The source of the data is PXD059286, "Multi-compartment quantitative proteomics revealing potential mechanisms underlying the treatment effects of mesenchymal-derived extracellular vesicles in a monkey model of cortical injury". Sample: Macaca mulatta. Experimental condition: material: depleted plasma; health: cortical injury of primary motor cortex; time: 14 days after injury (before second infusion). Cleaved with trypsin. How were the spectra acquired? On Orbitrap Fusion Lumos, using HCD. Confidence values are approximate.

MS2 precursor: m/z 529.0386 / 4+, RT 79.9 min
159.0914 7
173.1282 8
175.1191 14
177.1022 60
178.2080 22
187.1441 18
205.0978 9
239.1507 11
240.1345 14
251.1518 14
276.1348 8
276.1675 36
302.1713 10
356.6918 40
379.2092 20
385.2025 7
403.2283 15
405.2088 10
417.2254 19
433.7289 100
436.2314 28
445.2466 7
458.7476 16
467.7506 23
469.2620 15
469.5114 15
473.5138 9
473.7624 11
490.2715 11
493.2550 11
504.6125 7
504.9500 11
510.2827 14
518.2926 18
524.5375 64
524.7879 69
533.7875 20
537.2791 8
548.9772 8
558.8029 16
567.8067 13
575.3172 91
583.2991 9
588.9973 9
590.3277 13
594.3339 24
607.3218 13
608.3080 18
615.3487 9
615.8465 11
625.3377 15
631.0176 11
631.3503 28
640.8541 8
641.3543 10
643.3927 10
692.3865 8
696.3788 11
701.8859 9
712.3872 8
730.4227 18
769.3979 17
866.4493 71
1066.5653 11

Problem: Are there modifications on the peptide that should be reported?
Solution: No, none to report.

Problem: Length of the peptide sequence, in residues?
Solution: Number of residues: 19.

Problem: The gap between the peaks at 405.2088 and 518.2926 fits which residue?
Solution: The distance between the peaks is 113.0838, which fits the residue mass of leucine or isoleucine (L/I), 113.0841.

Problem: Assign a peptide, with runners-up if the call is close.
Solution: GFQHLLHTISLPGHGLETR
Posterior probability: 99%
Lower-ranked matches: none

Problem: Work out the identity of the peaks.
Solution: 175.1191 is y(1)+ | 177.1022 is a(2)+ | 205.0978 is b(2)+ | 251.1518 is internal-HL | 276.1348 is internal-FQ | 276.1675 is y(2)+ | 302.1713 is internal-TIS | 356.6918 is y(6)++ | 379.2092 is internal-QHL | 385.2025 is y(7)++ | 405.2088 is y(3)+ | 417.2254 is b(7)++ | 433.7289 is y(8)++ | 458.7476 is b(8)-H2O++ | 467.7506 is b(8)++ | 490.2715 is y(9)++ | 518.2926 is y(4)+ | 524.5375 is p-H2O++++ | 524.7879 is p-NH3++++ | 533.7875 is y(10)++ | 558.8029 is b(10)-H2O++ | 567.8067 is b(10)++ | 575.3172 is y(5)+ | 583.2991 is b(5)+ | 590.3277 is y(11)++ | 594.3339 is y(16)+++ | 615.3487 is b(11)-H2O++ | 615.8465 is b(11)-H2O++ M+1 | 640.8541 is y(12)++ | 641.3543 is y(12)++ M+1 | 692.3865 is b(13)-H2O++ | 696.3788 is b(6)+ | 769.3979 is y(7)+ | 866.4493 is y(8)+ | 1066.5653 is y(10)+

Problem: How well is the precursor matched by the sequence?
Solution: The error is +1.2 ppm, given a calculated m/z of 529.0380.